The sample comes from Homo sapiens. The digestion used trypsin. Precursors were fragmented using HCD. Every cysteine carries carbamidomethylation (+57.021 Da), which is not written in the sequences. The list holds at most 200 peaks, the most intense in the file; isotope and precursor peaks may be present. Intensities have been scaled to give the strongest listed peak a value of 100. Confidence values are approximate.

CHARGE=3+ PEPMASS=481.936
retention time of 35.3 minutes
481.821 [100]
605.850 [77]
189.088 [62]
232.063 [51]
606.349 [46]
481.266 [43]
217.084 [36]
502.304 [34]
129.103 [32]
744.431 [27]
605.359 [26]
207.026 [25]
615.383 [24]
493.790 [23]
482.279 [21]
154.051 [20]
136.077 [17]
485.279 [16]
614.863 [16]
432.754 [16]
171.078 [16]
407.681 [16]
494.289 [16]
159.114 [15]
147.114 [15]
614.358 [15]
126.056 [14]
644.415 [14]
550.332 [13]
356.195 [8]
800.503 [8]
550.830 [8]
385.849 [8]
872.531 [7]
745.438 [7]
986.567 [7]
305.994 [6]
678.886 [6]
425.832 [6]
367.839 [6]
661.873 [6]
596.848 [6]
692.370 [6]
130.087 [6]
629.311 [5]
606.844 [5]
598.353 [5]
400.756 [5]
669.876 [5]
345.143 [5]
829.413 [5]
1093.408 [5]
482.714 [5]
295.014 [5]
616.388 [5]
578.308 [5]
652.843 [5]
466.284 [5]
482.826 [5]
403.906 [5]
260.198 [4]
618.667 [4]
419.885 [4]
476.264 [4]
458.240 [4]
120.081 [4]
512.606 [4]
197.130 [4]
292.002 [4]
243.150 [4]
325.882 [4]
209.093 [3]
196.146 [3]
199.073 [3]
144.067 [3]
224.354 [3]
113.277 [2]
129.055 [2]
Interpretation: SEQLNKEINQLK
Est. probability: 0.99
PTMs: none
Calculated monoisotopic mass: 1442.7729 Da
Explained intensity: 52%
Bond coverage: 10 of 11
Source protein: Guanylate-binding protein 4 (GBP4, Q96PP9)
Organism: Homo sapiens
Measured neutral mass: 1442.786 Da
Order not fixed by the main ion series: N9-Q10
Fragment matches: 129.10 -> y_1-H2O; 130.09 -> y_1-NH3; 147.11 -> y_1; 189.09 -> a_2; 199.07 -> b_2-H2O; 217.08 -> b_2; 260.20 -> y_2; 345.14 -> b_3; 356.20 -> int(QLN); 476.26 -> precursor-NH3(3+); 485.28 -> y_4-NH3; 493.79 -> y_8(2+); 494.29 -> y_8(2+)+i; 502.30 -> y_4; 550.33 -> y_9(2+); 550.83 -> y_9(2+)+i; 598.35 -> y_5-NH3; 605.36 -> y_10-H2O(2+); 605.85 -> y_10-NH3(2+); 606.35 -> y_10-NH3(2+)+i; 614.36 -> y_10(2+); 614.86 -> y_10(2+)+i; 615.38 -> y_5; 616.39 -> y_5+i; 669.88 -> y_11-H2O(2+); 678.89 -> y_11(2+); 744.43 -> y_6; 745.44 -> y_6+i; 829.41 -> b_7; 872.53 -> y_7; 986.57 -> y_8